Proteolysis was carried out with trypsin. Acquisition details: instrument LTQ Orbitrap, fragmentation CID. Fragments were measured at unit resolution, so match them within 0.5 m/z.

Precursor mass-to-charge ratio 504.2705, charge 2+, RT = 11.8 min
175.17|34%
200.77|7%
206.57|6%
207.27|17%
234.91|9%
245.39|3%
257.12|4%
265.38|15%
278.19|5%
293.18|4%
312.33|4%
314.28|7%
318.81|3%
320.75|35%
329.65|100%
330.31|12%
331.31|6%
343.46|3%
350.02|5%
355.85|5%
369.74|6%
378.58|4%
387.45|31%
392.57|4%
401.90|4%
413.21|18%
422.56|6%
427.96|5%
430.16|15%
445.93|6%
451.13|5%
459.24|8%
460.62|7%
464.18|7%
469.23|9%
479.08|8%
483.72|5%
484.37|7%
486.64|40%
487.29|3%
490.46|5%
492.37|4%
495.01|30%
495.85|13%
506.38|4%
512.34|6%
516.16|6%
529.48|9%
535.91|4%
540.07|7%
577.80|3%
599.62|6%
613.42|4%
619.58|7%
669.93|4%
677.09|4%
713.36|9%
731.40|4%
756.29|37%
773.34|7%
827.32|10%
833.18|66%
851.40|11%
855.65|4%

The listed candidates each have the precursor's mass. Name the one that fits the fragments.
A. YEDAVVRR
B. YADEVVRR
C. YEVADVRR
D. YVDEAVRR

B - YADEVVRR. b and y ions matched: 11 for A, 15 for B, 9 for C and 8 for D.

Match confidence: secure
Assigned peaks: 175.17 [y1] | 234.91 [b2] | 265.38 [y4++] | 329.65 [y5++] | 350.02 [b3] | 387.45 [y6++] | 413.21 [y3-NH3] | 430.16 [y3] | 479.08 [b4] | 495.01 [precursor-H2O++] | 512.34 [y4-NH3] | 529.48 [y4] | 677.09 [b6] | 773.34 [y6] | 827.32 [y7-NH3] | 833.18 [b7]